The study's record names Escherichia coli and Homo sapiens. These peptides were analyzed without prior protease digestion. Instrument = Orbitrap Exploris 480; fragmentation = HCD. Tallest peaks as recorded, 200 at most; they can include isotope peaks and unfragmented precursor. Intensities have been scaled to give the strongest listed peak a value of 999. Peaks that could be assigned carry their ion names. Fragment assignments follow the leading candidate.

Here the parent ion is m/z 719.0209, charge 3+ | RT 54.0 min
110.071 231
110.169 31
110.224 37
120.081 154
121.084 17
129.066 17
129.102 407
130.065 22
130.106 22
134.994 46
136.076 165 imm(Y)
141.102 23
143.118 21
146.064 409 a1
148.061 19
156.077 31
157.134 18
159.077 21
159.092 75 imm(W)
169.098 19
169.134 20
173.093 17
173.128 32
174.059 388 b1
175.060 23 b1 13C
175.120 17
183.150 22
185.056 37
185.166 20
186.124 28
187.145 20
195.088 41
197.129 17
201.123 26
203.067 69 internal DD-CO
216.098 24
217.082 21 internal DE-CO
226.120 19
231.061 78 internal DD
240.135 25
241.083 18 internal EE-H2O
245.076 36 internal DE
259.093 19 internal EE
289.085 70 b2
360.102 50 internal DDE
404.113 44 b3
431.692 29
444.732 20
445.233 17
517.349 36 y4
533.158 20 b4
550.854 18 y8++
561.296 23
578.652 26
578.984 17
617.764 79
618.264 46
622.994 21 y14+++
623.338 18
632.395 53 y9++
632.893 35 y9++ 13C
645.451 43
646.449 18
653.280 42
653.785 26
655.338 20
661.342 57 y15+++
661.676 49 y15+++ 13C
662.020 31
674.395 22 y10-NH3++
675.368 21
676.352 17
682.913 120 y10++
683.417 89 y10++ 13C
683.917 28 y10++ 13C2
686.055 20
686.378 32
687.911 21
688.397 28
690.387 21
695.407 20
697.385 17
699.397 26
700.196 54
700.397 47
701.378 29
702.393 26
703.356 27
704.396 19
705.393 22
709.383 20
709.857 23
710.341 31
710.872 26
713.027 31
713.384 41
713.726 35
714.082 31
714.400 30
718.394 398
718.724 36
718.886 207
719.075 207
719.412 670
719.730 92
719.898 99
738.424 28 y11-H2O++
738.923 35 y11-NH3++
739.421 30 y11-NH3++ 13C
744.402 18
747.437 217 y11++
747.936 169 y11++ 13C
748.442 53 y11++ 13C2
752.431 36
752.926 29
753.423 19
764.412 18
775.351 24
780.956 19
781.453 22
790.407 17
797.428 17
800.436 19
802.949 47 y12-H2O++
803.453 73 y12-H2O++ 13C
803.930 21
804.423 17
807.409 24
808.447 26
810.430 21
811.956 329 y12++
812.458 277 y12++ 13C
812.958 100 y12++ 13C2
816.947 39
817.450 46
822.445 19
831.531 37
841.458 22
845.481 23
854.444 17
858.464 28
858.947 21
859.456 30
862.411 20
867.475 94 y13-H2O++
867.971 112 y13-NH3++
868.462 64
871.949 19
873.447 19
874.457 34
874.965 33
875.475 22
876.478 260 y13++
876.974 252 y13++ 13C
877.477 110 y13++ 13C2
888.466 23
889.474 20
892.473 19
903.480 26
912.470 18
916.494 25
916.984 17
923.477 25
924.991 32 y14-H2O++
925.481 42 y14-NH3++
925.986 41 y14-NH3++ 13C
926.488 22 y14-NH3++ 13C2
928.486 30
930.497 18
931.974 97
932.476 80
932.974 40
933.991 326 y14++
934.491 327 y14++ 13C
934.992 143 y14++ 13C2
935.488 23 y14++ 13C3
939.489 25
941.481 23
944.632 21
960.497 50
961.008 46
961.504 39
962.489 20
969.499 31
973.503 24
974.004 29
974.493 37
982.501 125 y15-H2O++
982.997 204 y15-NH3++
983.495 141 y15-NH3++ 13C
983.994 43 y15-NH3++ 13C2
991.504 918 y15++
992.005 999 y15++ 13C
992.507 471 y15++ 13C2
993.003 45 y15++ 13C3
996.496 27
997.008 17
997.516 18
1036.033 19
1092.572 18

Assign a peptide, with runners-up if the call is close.
#1 [Acetyl]-MDDEEETYRLWKIRKT: high